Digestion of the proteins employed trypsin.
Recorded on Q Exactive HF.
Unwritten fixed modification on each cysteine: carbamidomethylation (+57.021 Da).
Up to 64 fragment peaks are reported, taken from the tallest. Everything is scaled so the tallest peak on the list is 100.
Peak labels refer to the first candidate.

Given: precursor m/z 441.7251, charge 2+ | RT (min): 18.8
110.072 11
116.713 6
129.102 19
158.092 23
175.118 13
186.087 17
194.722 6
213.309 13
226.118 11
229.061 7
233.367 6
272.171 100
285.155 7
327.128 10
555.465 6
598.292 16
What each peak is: y1+ +R 175.118, y2+ +P 272.171, y5+ +PND 598.292, b2+ +NA 186.087, b3+ +V 285.155, a2+ 158.092, internal PND 327.128
Call: NAVPNDPR
How sure: fairly confident
Chemical formula: C36H59N13O13 | Explained intensity: 69% | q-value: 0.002 | Precursor neutral mass: 881.436 Da | Residues the ladder does not order: N1-A2, P4-D6